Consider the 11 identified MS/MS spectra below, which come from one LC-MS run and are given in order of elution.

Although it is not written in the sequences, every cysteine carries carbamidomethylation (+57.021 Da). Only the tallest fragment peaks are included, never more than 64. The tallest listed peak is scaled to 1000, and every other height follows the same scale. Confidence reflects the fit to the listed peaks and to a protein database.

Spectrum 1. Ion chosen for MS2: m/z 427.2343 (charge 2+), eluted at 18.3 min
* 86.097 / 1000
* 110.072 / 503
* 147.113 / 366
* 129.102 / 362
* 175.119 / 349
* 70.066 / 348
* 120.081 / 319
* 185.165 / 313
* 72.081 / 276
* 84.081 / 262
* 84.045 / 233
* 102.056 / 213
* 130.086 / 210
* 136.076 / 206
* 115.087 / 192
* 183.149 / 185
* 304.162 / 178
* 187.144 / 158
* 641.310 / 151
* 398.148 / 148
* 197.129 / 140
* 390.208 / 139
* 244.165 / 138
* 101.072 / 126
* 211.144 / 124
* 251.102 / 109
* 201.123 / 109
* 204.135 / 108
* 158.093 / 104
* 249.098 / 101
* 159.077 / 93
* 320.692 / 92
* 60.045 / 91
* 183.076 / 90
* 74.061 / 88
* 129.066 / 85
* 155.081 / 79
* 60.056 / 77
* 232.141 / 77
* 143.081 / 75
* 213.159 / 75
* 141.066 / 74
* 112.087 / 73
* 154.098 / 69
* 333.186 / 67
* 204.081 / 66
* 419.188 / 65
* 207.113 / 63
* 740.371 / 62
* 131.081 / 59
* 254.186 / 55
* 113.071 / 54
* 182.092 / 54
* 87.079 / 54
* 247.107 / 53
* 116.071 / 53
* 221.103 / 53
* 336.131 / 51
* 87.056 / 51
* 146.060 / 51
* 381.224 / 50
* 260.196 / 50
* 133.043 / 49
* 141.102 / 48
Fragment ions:
mz,ion
70.066,imm P
72.081,imm V
84.045,imm E-H2O
84.081,imm K-NH3
86.097,imm L/I
102.056,imm E
110.072,imm H
129.102,y1-H2O
130.086,y1-NH3
147.113,y1
185.165,a2
213.159,b2
244.165,y2
381.224,y3
398.148,int MEH
641.310,y5
740.371,y6
Leading candidate: IVMEHPK [0.95]
Precursor mass error: +1.5 ppm; Matched intensity: 50%; Protein's organism: Caenorhabditis elegans; Order not fixed by the main ion series: M3-E4

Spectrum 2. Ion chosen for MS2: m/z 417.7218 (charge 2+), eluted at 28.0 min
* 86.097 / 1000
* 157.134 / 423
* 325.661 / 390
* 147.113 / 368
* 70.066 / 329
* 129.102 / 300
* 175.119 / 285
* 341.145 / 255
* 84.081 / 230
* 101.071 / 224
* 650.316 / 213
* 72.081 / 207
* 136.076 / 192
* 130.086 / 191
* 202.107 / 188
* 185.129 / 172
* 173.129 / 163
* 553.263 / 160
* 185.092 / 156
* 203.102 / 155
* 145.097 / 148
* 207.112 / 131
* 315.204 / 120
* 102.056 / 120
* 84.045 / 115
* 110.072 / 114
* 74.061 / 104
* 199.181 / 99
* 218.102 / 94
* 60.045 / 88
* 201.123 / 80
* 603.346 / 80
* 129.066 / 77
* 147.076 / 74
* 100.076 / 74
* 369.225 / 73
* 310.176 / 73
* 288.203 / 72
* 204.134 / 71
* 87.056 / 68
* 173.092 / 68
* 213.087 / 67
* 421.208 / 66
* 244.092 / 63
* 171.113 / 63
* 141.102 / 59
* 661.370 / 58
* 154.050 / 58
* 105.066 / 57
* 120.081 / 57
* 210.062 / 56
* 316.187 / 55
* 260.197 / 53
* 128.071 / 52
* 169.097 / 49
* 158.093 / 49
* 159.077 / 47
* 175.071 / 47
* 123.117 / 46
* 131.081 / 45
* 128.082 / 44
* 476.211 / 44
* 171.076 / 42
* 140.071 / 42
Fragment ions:
mz,ion
70.066,imm P
84.045,imm Q-NH3
84.081,imm K-NH3
86.097,imm L/I
101.071,imm Q
129.102,y1-H2O
130.086,y1-NH3
136.076,imm Y
141.102,int AP-CO
147.113,y1
157.134,a2
169.097,int AP
185.092,int PD-CO
185.129,b2
213.087,int PD
244.092,int DQ
310.176,y2
325.661,y5++
341.145,int PDQ
421.208,y3-NH3
553.263,y4
650.316,y5
Leading candidate: LAPDQYK [0.85]
Precursor mass error: +0.9 ppm; Matched intensity: 58%; Protein's organism: Caenorhabditis elegans; Order not fixed by the main ion series: L1-A2, D4-Q5

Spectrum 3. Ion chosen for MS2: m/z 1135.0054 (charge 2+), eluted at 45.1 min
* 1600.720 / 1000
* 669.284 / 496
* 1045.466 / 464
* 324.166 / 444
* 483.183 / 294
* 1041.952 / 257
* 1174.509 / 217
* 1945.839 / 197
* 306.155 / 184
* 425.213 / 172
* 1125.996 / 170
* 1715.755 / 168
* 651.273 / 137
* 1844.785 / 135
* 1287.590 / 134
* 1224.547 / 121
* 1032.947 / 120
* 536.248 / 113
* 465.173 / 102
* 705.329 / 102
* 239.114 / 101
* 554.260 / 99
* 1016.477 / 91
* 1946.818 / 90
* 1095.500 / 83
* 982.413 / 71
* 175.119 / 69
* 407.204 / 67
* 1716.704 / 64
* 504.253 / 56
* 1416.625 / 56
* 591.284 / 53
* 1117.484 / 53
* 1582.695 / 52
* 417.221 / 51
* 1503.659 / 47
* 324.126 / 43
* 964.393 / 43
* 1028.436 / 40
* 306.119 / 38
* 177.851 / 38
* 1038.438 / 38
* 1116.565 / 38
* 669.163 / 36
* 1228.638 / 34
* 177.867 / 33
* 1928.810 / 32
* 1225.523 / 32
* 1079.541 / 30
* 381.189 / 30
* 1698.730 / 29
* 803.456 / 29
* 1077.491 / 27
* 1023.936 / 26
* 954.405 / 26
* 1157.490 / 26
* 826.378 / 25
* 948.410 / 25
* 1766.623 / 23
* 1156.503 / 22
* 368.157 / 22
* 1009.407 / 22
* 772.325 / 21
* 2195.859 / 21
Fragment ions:
mz,ion
175.119,y1
239.114,int HT
306.155,b3-H2O
324.166,b3
368.157,int HTE
407.204,b4-H2O
417.221,y5
425.213,b4
483.183,int HTED
504.253,y6
536.248,b5-H2O
554.260,b5
591.284,y7
651.273,b6-H2O
669.284,b6
705.329,y8
948.410,y10
964.393,b9-H2O
982.413,b9
1028.436,y11-NH3
1032.947,y20-H2O++
1041.952,y20++
1045.466,y11
1077.491,b10-H2O
1095.500,b10
1125.996,p-H2O++
1156.503,y12-H2O
1157.490,y12-NH3
1174.509,y12
1224.547,b11
1287.590,y13
1416.625,y14
1503.659,y15
1582.695,y16-H2O
1600.720,y16
1698.730,y17-NH3
1715.755,y17
1844.785,y18
1928.810,y19-NH3
1945.839,y19
Leading candidate: SVHTEDPSEIEPNENSSGGGAR [0.99]
Precursor mass error: +3.2 ppm; Matched intensity: 86%; Protein's organism: Caenorhabditis elegans; Order not fixed by the main ion series: S1-V2, N13-E14, G18-A21

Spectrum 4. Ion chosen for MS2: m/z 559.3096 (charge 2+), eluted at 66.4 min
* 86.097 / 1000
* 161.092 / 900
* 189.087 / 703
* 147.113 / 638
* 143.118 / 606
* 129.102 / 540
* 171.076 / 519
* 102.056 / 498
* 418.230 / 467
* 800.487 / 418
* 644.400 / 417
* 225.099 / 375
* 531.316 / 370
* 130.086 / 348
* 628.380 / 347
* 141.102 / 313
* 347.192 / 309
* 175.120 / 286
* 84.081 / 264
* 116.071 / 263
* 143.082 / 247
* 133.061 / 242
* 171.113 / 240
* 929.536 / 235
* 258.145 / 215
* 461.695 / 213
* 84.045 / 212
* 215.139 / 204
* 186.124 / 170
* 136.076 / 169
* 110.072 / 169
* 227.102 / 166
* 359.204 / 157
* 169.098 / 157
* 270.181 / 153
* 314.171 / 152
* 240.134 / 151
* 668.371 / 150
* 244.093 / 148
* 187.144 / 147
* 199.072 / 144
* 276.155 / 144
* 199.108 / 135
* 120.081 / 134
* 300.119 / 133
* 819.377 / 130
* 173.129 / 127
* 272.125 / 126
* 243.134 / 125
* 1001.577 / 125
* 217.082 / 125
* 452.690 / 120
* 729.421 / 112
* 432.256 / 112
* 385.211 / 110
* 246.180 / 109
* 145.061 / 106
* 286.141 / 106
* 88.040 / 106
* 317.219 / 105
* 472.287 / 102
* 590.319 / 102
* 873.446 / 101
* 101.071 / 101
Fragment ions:
mz,ion
84.045,imm E-H2O
84.081,imm K-NH3
86.097,imm L/I
102.056,imm E
129.102,y1-H2O
130.086,y1-NH3
143.082,int AA
147.113,y1
161.092,a2
171.076,b2-H2O
189.087,b2
199.072,int SE-H2O
217.082,int SE
258.145,y2-H2O
270.181,int GVL
272.125,int AAE
276.155,y2
286.141,int EGV
300.119,b3-H2O
347.192,y3
385.211,int LAAE
418.230,y4
531.316,y5
644.400,y6
800.487,y8
929.536,y9
Leading candidate: TSEGVLLAAEK [0.99]
Precursor mass error: +1.8 ppm; Matched intensity: 58%; Protein's organism: Caenorhabditis elegans; Order not fixed by the main ion series: T1-S2, G4-V5

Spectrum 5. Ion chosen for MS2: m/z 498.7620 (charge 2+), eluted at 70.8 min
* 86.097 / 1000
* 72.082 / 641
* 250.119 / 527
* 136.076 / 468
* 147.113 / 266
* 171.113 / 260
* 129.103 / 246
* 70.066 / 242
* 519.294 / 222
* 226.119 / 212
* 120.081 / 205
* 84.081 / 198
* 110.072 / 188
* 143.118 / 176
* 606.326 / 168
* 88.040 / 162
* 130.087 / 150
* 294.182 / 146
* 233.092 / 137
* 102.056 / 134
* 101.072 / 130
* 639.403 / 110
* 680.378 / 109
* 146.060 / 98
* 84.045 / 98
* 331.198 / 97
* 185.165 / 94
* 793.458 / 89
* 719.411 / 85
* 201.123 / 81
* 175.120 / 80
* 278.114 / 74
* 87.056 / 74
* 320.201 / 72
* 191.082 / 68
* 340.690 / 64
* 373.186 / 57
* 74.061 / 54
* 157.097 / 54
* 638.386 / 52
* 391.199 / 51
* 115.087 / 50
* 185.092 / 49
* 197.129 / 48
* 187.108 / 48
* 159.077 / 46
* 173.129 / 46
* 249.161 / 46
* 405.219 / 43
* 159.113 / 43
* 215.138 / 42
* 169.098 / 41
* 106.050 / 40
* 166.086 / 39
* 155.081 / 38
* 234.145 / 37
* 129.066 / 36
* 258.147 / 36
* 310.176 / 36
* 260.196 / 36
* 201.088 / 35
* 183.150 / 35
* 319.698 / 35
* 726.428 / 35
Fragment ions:
mz,ion
70.066,imm P
84.045,imm Q-NH3
84.081,imm K-NH3
86.097,imm L/I
87.056,a1
101.072,imm Q
120.081,imm F
129.103,y1-H2O
130.087,y1-NH3
136.076,imm Y
147.113,y1
157.097,int SP-CO
173.129,int LS-CO
185.092,int SP
201.123,int LS
226.119,int PQ
250.119,a2
278.114,b2
294.182,y2
373.186,b3-H2O
391.199,b3
405.219,y3-NH3
519.294,y4
606.326,y5
719.411,y6
Leading candidate: NYLSPQFK [0.98]
Precursor mass error: +1.8 ppm; Matched intensity: 58%; Protein's organism: Caenorhabditis elegans; Order not fixed by the main ion series: N1-Y2, P5-Q6

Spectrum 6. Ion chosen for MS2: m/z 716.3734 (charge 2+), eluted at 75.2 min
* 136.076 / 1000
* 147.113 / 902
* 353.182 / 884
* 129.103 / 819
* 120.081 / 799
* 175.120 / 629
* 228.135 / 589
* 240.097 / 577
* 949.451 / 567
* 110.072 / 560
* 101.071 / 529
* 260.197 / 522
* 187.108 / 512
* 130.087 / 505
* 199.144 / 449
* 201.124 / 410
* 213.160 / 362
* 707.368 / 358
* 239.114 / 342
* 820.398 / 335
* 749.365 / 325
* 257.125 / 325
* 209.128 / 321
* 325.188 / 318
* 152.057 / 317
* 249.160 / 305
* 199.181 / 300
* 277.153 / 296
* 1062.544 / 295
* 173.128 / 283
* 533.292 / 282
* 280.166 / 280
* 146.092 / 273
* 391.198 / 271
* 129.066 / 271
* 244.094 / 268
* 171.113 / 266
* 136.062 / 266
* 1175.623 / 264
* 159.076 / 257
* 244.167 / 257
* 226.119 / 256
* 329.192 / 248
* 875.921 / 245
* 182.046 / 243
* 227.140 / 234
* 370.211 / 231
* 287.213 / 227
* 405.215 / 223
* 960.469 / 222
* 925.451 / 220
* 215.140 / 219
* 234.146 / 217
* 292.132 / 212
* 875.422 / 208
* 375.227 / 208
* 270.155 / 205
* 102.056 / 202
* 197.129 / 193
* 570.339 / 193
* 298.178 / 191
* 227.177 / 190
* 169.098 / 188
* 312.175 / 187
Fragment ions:
mz,ion
101.071,a1
102.056,imm E
129.103,y1-H2O
130.087,y1-NH3
147.113,y1
239.114,b2-H2O
240.097,b2-NH3
257.125,b2
260.197,y2
353.182,b3-NH3
370.211,b3
375.227,y3
533.292,y5
707.368,p-H2O++
749.365,y7
820.398,y8
949.451,y9
1062.544,y10
1175.623,y11
Leading candidate: QQLIEASESADLK [0.99]
Precursor mass error: +4.9 ppm; Matched intensity: 37%; Protein's organism: Caenorhabditis elegans; Order not fixed by the main ion series: S7-E8, S9-A10

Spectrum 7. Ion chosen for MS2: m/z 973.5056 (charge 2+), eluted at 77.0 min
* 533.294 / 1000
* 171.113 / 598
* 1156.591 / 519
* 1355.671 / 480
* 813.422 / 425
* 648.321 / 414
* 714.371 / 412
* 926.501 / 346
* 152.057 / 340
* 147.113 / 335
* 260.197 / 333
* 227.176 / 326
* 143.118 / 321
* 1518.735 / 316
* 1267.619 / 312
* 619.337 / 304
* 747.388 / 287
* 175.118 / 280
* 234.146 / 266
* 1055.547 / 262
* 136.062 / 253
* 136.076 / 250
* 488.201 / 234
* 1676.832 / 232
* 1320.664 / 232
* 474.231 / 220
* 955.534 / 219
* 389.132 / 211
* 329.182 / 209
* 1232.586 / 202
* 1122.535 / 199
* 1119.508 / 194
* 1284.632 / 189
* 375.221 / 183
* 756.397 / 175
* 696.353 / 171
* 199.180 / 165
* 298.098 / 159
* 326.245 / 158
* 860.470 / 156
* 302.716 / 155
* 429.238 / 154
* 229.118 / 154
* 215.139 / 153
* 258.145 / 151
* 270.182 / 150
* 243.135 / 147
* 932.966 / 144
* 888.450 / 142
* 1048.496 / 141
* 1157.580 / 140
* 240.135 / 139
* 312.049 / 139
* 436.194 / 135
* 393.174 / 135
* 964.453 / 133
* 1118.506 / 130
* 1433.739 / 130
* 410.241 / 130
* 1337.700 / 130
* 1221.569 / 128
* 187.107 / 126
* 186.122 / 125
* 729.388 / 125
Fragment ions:
mz,ion
136.076,imm Y
143.118,a2
147.113,y1
171.113,b2
234.146,y2
240.135,int VGT-H2O
258.145,int VGT
270.182,b3
329.182,int TNL
393.174,int GTYA
410.241,b5-H2O
619.337,y6
756.397,y7
813.422,y8
888.450,y17++
926.501,y9
1055.547,y10
1156.591,y11
1267.619,y12-NH3
1284.632,y12
1337.700,y13-H2O
1355.671,y13
1518.735,y14
1676.832,y16
Leading candidate: AVVGTYAQTELGHGTNLSK [0.99]
Precursor mass error: +3.2 ppm; Matched intensity: 43%; Protein's organism: Caenorhabditis elegans; Order not fixed by the main ion series: A1-V2, G4-T5, G14-L17

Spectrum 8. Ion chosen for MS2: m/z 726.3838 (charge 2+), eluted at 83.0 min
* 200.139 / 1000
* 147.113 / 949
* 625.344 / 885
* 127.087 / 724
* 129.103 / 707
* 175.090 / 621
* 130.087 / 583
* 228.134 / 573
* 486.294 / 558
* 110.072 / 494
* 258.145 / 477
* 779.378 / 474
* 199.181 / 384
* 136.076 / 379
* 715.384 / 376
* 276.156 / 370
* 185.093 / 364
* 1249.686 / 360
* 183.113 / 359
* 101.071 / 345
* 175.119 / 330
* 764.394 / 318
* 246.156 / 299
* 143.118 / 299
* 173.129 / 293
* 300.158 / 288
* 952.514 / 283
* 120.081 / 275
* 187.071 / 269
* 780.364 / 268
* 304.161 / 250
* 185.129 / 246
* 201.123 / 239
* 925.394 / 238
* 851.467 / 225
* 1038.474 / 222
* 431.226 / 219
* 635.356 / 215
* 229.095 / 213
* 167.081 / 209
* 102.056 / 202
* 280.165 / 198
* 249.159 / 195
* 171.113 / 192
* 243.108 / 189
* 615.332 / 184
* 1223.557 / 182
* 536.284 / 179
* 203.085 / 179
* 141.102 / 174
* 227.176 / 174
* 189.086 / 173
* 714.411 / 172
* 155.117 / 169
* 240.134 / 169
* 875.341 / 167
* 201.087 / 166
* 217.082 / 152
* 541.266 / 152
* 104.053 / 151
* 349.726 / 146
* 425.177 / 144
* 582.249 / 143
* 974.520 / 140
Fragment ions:
mz,ion
102.056,imm E
104.053,imm M
110.072,imm H
129.103,y1-H2O
130.087,y1-NH3
147.113,y1
175.090,a2
203.085,b2
258.145,y2-H2O
276.156,y2
486.294,y4
536.284,int PSLTH
615.332,y5
625.344,y11++
635.356,int PSLTHV
714.411,y6
851.467,y7
952.514,y8
1249.686,y11
Leading candidate: AMPSLTHVEPIEK [0.99]
Precursor mass error: +2.8 ppm; Matched intensity: 38%; Protein's organism: Caenorhabditis elegans; Order not fixed by the main ion series: A1-M2, P3-L5, P10-I11

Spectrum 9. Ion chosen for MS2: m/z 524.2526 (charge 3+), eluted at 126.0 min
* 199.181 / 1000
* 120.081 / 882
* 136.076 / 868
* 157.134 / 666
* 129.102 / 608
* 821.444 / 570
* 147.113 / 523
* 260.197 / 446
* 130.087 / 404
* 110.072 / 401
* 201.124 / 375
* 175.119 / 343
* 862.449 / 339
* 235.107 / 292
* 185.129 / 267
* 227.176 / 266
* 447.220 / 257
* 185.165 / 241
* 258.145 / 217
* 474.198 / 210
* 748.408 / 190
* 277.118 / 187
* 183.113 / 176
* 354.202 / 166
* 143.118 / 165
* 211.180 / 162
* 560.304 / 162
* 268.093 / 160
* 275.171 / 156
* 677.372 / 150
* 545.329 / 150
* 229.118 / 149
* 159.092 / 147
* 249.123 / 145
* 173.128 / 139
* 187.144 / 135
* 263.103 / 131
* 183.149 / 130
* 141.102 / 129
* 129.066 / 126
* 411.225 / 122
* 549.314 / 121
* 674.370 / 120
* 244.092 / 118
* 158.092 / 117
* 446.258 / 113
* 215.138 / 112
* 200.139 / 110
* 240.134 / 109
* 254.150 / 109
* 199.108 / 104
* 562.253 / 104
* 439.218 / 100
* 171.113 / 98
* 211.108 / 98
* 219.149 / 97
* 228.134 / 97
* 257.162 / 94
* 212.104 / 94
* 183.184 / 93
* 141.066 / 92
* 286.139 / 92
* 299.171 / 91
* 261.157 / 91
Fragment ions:
mz,ion
120.081,imm F
129.102,y1-H2O
130.087,y1-NH3
136.076,imm Y
147.113,y1
235.107,a2
257.162,y2-H2O
258.145,y2-NH3
263.103,b2
275.171,y2
286.139,int LGD
447.220,y4
474.198,b4-H2O
560.304,y5
Leading candidate: DFQTIQDYLGDQK [0.90]
Precursor mass error: +3.1 ppm; Matched intensity: 33%; Protein's organism: Caenorhabditis elegans; Order not fixed by the main ion series: D1-F2, Q3-Y8, G10-D11

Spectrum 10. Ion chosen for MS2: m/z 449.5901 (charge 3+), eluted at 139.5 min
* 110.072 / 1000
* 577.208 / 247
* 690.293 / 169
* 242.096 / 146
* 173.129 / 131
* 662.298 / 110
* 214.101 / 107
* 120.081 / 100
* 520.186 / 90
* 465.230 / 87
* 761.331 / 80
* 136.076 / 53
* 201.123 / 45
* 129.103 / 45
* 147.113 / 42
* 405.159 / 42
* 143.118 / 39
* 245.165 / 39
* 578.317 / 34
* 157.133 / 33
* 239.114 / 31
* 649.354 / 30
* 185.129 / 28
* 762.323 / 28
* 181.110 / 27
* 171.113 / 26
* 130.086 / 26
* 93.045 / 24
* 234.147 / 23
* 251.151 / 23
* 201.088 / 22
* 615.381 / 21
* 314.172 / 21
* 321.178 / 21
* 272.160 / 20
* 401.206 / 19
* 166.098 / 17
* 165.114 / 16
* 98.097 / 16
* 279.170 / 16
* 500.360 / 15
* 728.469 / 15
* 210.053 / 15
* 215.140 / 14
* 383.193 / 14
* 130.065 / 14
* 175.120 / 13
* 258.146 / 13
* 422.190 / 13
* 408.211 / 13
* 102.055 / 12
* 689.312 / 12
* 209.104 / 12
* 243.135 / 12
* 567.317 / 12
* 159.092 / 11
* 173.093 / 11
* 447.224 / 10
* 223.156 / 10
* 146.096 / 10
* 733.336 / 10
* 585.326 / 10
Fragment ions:
mz,ion
102.055,imm E
129.103,y1-H2O
130.086,y1-NH3
147.113,y1
173.129,a2
201.123,b2
234.147,y2
272.160,b3
321.178,y3
383.193,b4-H2O
401.206,b4
408.211,y4
447.224,y5-H2O
465.230,y5
567.317,b6-H2O
578.317,y6
585.326,b6
649.354,y7
Leading candidate: SLAEIALAIGSSSK [0.99]
Precursor mass error: +2.4 ppm; Matched intensity: 18%; Order not fixed by the main ion series: S1-L2, I5-A6

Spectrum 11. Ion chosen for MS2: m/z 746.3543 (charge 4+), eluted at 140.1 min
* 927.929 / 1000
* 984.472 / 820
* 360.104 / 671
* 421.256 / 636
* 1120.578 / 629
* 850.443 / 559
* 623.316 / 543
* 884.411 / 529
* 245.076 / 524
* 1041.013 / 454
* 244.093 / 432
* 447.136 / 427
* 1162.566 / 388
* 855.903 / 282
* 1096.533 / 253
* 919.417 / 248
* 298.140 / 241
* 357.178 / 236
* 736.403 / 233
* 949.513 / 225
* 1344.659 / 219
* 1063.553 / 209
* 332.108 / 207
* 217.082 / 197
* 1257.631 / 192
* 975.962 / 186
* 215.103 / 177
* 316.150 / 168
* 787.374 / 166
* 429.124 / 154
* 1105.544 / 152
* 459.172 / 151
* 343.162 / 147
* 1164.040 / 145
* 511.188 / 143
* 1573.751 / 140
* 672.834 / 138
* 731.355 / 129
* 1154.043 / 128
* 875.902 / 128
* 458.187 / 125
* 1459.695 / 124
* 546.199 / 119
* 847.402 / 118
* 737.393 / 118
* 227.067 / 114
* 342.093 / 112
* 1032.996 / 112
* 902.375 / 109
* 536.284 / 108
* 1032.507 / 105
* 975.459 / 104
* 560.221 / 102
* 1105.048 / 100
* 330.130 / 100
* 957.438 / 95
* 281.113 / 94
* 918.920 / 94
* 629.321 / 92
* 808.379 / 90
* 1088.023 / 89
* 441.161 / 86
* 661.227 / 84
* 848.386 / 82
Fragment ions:
mz,ion
215.103,int DV
217.082,int DE-CO
227.067,int DE-H2O
244.093,int DQ
245.076,int DE
298.140,b3-H2O
316.150,b3
330.130,int DVD
332.108,int SDE
342.093,int DED-H2O
343.162,int VDQ
357.178,int DQL
360.104,int DED
421.256,y3
447.136,int SDED
458.187,int DVDQ
459.172,int DEDV
536.284,y4
560.221,b5
623.316,y5
629.321,y11++
672.834,y12++
736.403,y6
787.374,y14++
850.443,y7
855.903,y15++
875.902,y16-NH3++
884.411,y16++
902.375,b8
918.920,y17-H2O++
919.417,y17-NH3++
927.929,y17++
949.513,y8
975.459,y18-H2O++
975.962,y18-NH3++
984.472,y18++
1032.507,y19-NH3++
1041.013,y19++
1063.553,y9
1096.533,y20-NH3++
1105.048,y20++
1105.544,y20++ M+1
1120.578,y10
1154.043,y21-NH3++
1162.566,y21++
1257.631,y11
1344.659,y12
1459.695,y13
1573.751,y14
Leading candidate: LSDEDVDQLLSGHNDSHGNVNISDFVR [0.99]
Precursor mass error: +4.3 ppm; Matched intensity: 89%; Protein's organism: Caenorhabditis elegans; Order not fixed by the main ion series: L1-D3, E4-D5, F25-R27

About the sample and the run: Species in the dataset: Caenorhabditis elegans and Homo sapiens. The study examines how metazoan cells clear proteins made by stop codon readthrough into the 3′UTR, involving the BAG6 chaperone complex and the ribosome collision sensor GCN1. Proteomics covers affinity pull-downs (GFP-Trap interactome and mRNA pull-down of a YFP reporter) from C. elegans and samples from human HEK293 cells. The protease used was trypsin. The mass spectrometer used was Q Exactive HF, with HCD as the fragmentation method.